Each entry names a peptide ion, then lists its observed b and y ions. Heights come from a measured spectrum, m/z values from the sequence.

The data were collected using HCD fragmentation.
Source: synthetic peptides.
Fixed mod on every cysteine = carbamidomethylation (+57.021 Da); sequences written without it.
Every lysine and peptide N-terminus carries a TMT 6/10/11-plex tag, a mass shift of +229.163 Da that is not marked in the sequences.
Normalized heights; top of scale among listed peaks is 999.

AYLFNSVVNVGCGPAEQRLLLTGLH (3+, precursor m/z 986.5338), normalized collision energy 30
moz:156.077 i:999 id:y1
moz:214.119 i:80 id:y4 2+
moz:269.161 i:100 id:y2
moz:301.207 i:70 id:b1
moz:326.182 i:180 id:y3
moz:427.230 i:240 id:y4
moz:461.795 i:20 id:y8 2+
moz:464.271 i:100 id:b2
moz:525.825 i:60 id:y9 2+
moz:540.314 i:120 id:y5
moz:577.355 i:200 id:b3
moz:590.346 i:20 id:y10 2+
moz:653.398 i:40 id:y6
moz:674.391 i:90 id:y12 2+
moz:702.902 i:140 id:y13 2+
moz:724.423 i:210 id:b4
moz:766.482 i:30 id:y7
moz:782.917 i:60 id:y14 2+
moz:811.428 i:160 id:y15 2+
moz:838.466 i:160 id:b5
moz:860.962 i:90 id:y16 2+
moz:917.983 i:120 id:y17 2+
moz:922.583 i:30 id:y8
moz:925.498 i:360 id:b6
moz:967.517 i:110 id:y18 2+
moz:1017.052 i:30 id:y19 2+
moz:1024.567 i:410 id:b7
moz:1050.642 i:80 id:y9
moz:1060.568 i:30 id:y20 2+
moz:1096.560 i:90 id:b18 2+
moz:1117.589 i:30 id:y21 2+
moz:1123.635 i:300 id:b8
moz:1153.102 i:140 id:b19 2+
moz:1179.684 i:50 id:y10
moz:1191.123 i:20 id:y22 2+
moz:1209.644 i:370 id:b20 2+
moz:1237.678 i:210 id:b9
moz:1247.665 i:40 id:y23 2+
moz:1250.722 i:30 id:y11
moz:1266.186 i:350 id:b21 2+
moz:1316.710 i:210 id:b22 2+
moz:1329.197 i:20 id:y24 2+
moz:1336.746 i:220 id:b10
moz:1345.220 i:400 id:b23 2+
moz:1347.774 i:130 id:y12
moz:1393.768 i:80 id:b11
moz:1401.762 i:539 id:b24 2+
moz:1404.796 i:140 id:y13
moz:1553.798 i:40 id:b12
moz:1564.826 i:70 id:y14
moz:1621.848 i:250 id:y15
moz:1720.916 i:30 id:y16
moz:1834.959 i:50 id:y17
moz:1934.028 i:20 id:y18

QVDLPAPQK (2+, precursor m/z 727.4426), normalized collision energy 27
moz:358.229 i:360 id:b1
moz:376.276 i:190 id:y1
moz:457.297 i:220 id:b2
moz:504.334 i:20 id:y2
moz:572.324 i:999 id:b3
moz:601.387 i:519 id:y3
moz:672.424 i:60 id:y4
moz:685.408 i:539 id:b4
moz:769.477 i:639 id:y5
moz:782.461 i:40 id:b5
moz:853.498 i:170 id:b6
moz:882.561 i:370 id:y6
moz:997.588 i:90 id:y7
moz:1096.656 i:90 id:y8

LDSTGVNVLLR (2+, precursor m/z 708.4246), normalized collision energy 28
moz:175.119 i:659 id:y1
moz:288.203 i:50 id:y2
moz:343.254 i:410 id:b1
moz:401.287 i:40 id:y3
moz:458.281 i:999 id:b2
moz:500.355 i:30 id:y4
moz:545.313 i:90 id:b3
moz:614.398 i:30 id:y5
moz:646.361 i:60 id:b4
moz:703.382 i:70 id:b5
moz:713.467 i:30 id:y6
moz:770.488 i:90 id:y7
moz:871.536 i:70 id:y8
moz:916.494 i:140 id:b7
moz:958.568 i:539 id:y9
moz:1015.562 i:160 id:b8
moz:1073.595 i:230 id:y10
moz:1128.646 i:150 id:b9
moz:1241.730 i:210 id:b10

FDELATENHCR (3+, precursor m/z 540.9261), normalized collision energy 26
moz:175.119 i:110 id:y1
moz:236.608 i:120 id:y3 2+
moz:293.629 i:280 id:y4 2+
moz:335.150 i:270 id:y2
moz:358.151 i:120 id:y5 2+
moz:408.674 i:649 id:y6 2+
moz:444.193 i:290 id:y7 2+
moz:472.209 i:310 id:y3
moz:492.266 i:210 id:b2
moz:500.735 i:140 id:y8 2+
moz:565.256 i:50 id:y9 2+
moz:586.251 i:579 id:y4
moz:621.308 i:999 id:b3
moz:643.814 i:90 id:b9 2+
moz:715.294 i:470 id:y5
moz:723.830 i:30 id:b10 2+
moz:734.392 i:869 id:b4
moz:805.429 i:669 id:b5
moz:816.342 i:659 id:y6
moz:887.379 i:330 id:y7
moz:906.477 i:130 id:b6
moz:1035.520 i:110 id:b7
moz:1149.562 i:70 id:b8

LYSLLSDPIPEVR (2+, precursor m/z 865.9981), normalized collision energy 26
moz:175.119 i:50 id:y1
moz:274.187 i:150 id:y2
moz:343.254 i:100 id:b1
moz:500.283 i:50 id:y4
moz:506.318 i:60 id:b2
moz:593.350 i:30 id:b3
moz:706.434 i:60 id:b4
moz:710.420 i:999 id:y6
moz:819.518 i:70 id:b5
moz:825.446 i:20 id:y7
moz:906.550 i:40 id:b6
moz:912.479 i:50 id:y8
moz:1021.577 i:839 id:b7
moz:1025.563 i:40 id:y9
moz:1138.647 i:20 id:y10
moz:1225.679 i:40 id:y11
moz:1231.714 i:80 id:b9
moz:1388.742 i:60 id:y12
moz:1457.809 i:60 id:b11
moz:1556.877 i:10 id:b12

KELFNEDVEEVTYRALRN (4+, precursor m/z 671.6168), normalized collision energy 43
moz:133.061 i:20 id:y1
moz:289.162 i:10 id:y2
moz:294.218 i:60 id:b1 2+
moz:358.739 i:400 id:b2 2+
moz:402.246 i:20 id:y3
moz:415.281 i:240 id:b3 2+
moz:447.251 i:20 id:y7 2+
moz:473.283 i:50 id:y4
moz:488.815 i:180 id:b4 2+
moz:496.785 i:70 id:y8 2+
moz:545.837 i:210 id:b5 2+
moz:561.307 i:40 id:y9 2+
moz:587.428 i:20 id:b1
moz:610.358 i:140 id:b6 2+
moz:625.828 i:20 id:y10 2+
moz:667.871 i:999 id:b7 2+
moz:675.362 i:60 id:y11 2+
moz:716.471 i:40 id:b2
moz:717.406 i:130 id:b8 2+
moz:732.876 i:20 id:y12 2+
moz:737.728 i:30 id:b14 3+
moz:761.407 i:20 id:b15 3+
moz:781.927 i:140 id:b9 2+
moz:797.397 i:20 id:y13 2+
moz:799.102 i:40 id:b16 3+
moz:829.555 i:20 id:b3
moz:846.448 i:80 id:b10 2+
moz:1121.606 i:20 id:y9
moz:1334.736 i:20 id:b7

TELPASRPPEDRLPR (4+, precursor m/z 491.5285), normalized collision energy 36
moz:175.119 i:90 id:y1
moz:271.182 i:430 id:y4 2+
moz:272.172 i:70 id:y2
moz:327.182 i:20 id:y8 3+
moz:328.696 i:999 id:y5 2+
moz:331.218 i:80 id:b1
moz:385.256 i:90 id:y3
moz:441.743 i:40 id:y7 2+
moz:460.260 i:689 id:b2
moz:464.257 i:130 id:y12 3+
moz:490.270 i:260 id:y8 2+
moz:492.787 i:130 id:b7 2+
moz:501.951 i:110 id:y13 3+
moz:526.953 i:70 id:b12 3+
moz:541.357 i:40 id:y4
moz:544.965 i:20 id:y14 3+
moz:573.345 i:420 id:b3
moz:589.840 i:10 id:b9 2+
moz:596.998 i:20 id:b14 3+
moz:611.836 i:10 id:y10 2+
moz:647.355 i:30 id:y11 2+
moz:654.361 i:460 id:b10 2+
moz:656.384 i:10 id:y5
moz:695.881 i:190 id:y12 2+
moz:711.875 i:170 id:b11 2+
moz:741.434 i:40 id:b5
moz:752.423 i:30 id:y13 2+
moz:816.944 i:30 id:y14 2+
moz:828.466 i:20 id:b6
moz:979.532 i:20 id:y8

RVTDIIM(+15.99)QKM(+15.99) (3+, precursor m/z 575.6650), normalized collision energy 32
moz:166.053 i:120 id:y1
moz:193.639 i:20 id:b1 2+
moz:351.211 i:999 id:b4 2+
moz:399.706 i:90 id:y4 2+
moz:407.753 i:260 id:b5 2+
moz:464.295 i:480 id:b6 2+
moz:523.311 i:160 id:y2
moz:537.813 i:260 id:b7 2+
moz:601.842 i:90 id:b8 2+
moz:651.370 i:190 id:y3
moz:701.414 i:230 id:b4
moz:780.471 i:80 id:b9 2+
moz:798.405 i:130 id:y4
moz:814.498 i:250 id:b5
moz:911.489 i:30 id:y5
moz:927.582 i:210 id:b6
moz:1024.573 i:50 id:y6

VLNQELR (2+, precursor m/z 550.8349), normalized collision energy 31
moz:175.119 i:310 id:y1
moz:288.203 i:899 id:y2
moz:329.239 i:230 id:b1
moz:442.323 i:140 id:b2
moz:556.366 i:130 id:b3
moz:659.347 i:40 id:y5
moz:684.424 i:180 id:b4
moz:772.431 i:270 id:y6
moz:813.467 i:999 id:b5
moz:926.551 i:210 id:b6

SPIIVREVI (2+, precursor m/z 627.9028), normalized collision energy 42
moz:132.102 i:70 id:y1
moz:231.170 i:170 id:y2
moz:317.202 i:899 id:b1
moz:414.255 i:30 id:b2
moz:448.300 i:360 id:b6 2+
moz:512.821 i:240 id:b7 2+
moz:516.314 i:120 id:y4
moz:527.339 i:889 id:b3
moz:562.355 i:190 id:b8 2+
moz:615.382 i:140 id:y5
moz:640.423 i:999 id:b4
moz:728.466 i:170 id:y6
moz:739.492 i:230 id:b5
moz:841.551 i:110 id:y7
moz:938.603 i:729 id:y8

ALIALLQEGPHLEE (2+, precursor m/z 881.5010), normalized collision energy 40
moz:301.207 i:480 id:b1
moz:390.187 i:10 id:y3
moz:414.291 i:599 id:b2
moz:527.246 i:70 id:y4
moz:527.375 i:549 id:b3
moz:598.413 i:999 id:b4
moz:624.299 i:50 id:y5
moz:681.320 i:50 id:y6
moz:686.911 i:80 id:b11 2+
moz:711.497 i:939 id:b5
moz:810.363 i:10 id:y7
moz:824.581 i:360 id:b6
moz:952.639 i:110 id:b7
moz:1081.682 i:80 id:b8
moz:1138.703 i:110 id:b9